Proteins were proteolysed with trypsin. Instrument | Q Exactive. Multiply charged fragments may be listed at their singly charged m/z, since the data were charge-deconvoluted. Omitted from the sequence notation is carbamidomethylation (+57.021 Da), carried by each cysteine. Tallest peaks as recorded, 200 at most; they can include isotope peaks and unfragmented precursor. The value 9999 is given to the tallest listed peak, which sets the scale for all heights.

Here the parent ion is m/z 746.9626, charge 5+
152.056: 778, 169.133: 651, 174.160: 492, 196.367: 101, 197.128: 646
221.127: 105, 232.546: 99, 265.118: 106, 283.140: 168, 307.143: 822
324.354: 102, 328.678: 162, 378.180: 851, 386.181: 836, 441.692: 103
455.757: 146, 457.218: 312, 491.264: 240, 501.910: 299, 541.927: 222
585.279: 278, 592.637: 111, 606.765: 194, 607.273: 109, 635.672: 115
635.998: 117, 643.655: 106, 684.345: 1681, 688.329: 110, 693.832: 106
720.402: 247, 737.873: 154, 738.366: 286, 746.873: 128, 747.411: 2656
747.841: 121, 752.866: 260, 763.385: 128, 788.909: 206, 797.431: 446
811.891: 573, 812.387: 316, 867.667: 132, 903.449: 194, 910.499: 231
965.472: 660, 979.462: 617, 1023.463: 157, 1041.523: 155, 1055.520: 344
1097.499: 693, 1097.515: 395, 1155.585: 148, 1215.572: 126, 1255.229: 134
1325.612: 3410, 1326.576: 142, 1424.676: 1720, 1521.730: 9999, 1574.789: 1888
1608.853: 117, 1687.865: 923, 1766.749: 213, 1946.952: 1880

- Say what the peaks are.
  - internal-PV-CO, 169.133
- internal-PV, 197.128
- a2, 221.127
- internal-YT, 265.118
- internal-PGQ, 283.140
- y2, 307.143
- y3, 378.180
- b3, 386.181
- b8 2+, 455.757
- b4, 457.218
- y4, 491.264
- b5, 585.279
- y10 2+, 606.765
- b6, 684.345
- b7, 797.431
- y14 2+, 811.891
- y14 2+ isotope, 812.387
- y9, 1097.499
- b10, 1155.585
- y11, 1325.612
- y12, 1424.676
- y13, 1521.730
- b14, 1574.789
- b15, 1687.865

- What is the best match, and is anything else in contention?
  TFHAQVIIMNHPGQISNGYTPVLDCHTAHIACK [99%]

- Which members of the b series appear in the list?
  b3, b4, b5, b6, b7, b8, b10, b14 and b15.

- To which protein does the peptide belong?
  Elongation factor 1-alpha (eef-1A.1, P53013), residues 339 to 371.

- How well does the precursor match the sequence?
  Calc. m/z 746.9666, error -5.4 ppm.